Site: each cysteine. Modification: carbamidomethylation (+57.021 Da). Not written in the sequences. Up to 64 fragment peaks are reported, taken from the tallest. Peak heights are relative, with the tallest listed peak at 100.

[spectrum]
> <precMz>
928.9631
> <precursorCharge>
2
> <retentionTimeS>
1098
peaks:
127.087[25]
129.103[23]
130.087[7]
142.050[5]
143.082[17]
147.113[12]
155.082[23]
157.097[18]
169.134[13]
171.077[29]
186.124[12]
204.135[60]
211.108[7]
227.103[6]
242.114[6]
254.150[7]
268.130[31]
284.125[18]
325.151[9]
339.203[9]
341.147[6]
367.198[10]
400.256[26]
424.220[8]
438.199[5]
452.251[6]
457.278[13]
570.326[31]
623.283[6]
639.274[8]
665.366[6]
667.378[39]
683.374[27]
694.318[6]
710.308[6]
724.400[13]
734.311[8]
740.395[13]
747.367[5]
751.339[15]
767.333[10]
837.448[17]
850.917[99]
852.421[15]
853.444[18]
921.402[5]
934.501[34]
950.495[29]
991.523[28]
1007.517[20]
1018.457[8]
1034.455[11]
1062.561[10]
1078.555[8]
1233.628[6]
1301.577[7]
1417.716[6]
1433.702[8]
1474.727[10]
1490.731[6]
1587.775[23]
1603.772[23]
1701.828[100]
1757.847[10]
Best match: VGPP[Oxidation]GP[Oxidation]SGNAGPP[Oxidation]GPP[Oxidation]GPVGK
Assignment confidence: 55%
Runners-up: VGPP[Oxidation]GP[Oxidation]SGNAGPPGP[Oxidation]P[Oxidation]GPVGK, 10%; VGPP[Oxidation]GPSGNAGPP[Oxidation]GP[Oxidation]P[Oxidation]GPVGK, 5%; something else, 30%
The fragments leave the site open.
Explained peaks (best match): 850.917 -> y19²⁺; 204.135 -> y2; 667.378 -> y7; 934.501 -> y10; 268.130 -> int(GPP[Oxidation]); 570.326 -> y6; 171.077 -> int(P[Oxidation]G); 991.523 -> y11; 400.256 -> y4; 127.087 -> int(GP-CO); 1603.772 -> y18; 129.103 -> a2; 155.082 -> int(GP); 284.125 -> int(P[Oxidation]GP[Oxidation]); 157.097 -> b2; 837.448 -> y9; 143.082 -> int(P[Oxidation]G-CO); 724.400 -> y8; 457.278 -> y5; 186.124 -> y2-H2O; 147.113 -> y1; 1757.847 -> y20; 1062.561 -> y12; 367.198 -> b4; 339.203 -> a4; 325.151 -> int(GPP[Oxidation]G); 1433.702 -> y16; 424.220 -> b5; 130.087 -> y1-NH3; 254.150 -> b3; 211.108 -> int(PP[Oxidation]); 1233.628 -> y14; 1490.731 -> y17; 438.199 -> int(P[Oxidation]GPP[Oxidation]G)

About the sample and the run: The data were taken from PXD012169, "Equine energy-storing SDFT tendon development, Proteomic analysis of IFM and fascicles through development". Biological source: Equus caballus. The study asks when and where functional adaptation happens in the energy-storing equine superficial digital flexor tendon during late development. Fascicles and interfascicular matrix were laser-captured from tendons of horses grouped by age, from foetus through non-weight-bearing newborns to 1–2 years, and analysed by label-free proteomics. Experimental condition: material: superficial digital flexor tendon fascicles. Proteins were subjected to digestion with trypsin. The spectra were recorded on Q Exactive.